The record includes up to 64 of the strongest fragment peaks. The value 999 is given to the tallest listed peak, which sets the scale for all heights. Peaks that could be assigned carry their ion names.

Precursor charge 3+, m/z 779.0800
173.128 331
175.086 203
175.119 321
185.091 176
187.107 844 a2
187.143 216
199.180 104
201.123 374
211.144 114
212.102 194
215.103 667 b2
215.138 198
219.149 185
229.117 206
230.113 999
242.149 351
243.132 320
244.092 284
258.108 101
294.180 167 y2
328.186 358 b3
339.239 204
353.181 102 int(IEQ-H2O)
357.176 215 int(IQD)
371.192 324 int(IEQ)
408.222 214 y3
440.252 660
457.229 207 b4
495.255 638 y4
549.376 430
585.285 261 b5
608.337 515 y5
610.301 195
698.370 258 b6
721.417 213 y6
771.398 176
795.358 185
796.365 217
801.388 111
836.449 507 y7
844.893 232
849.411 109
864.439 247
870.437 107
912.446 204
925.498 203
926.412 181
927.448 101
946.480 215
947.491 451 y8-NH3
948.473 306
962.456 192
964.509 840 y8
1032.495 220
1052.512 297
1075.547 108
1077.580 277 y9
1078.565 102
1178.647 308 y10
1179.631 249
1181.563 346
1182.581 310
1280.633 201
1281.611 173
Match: DVIEQLQTTQTIQDILSNFK isolated at M+1
Probability correct: 0.90
PTMs: none
Molecular formula: C102H168N26O36
Calculated monoisotopic mass: 2333.2115 Da
Source protein: TAF5-like RNA polymerase II p300/CBP-associated factor-associated factor 65 kDa subunit 5L (TAF5L, O75529)
Protein positions: 135-154
Protein's organism: Homo sapiens
Neutral mass: 2334.218 Da (M+1 peak)
Order not shown by the fragments: D1-V2, Q7-Q10, F19-K20

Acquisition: Sample species: Homo sapiens. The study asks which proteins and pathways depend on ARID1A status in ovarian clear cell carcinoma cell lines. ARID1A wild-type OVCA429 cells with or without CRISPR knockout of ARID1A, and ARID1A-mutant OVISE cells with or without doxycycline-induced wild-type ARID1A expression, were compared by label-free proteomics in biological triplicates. Experimental condition: strain: OVISE; material: cultured cells; genotype: ARID1A mutant with tet-inducible wild-type ARID1A; treatment: vehicle (DMSO); time: 96 h; medium: RPMI 1640 with 10% fetal calf serum. For digestion, trypsin was used. Peptides were fragmented with HCD.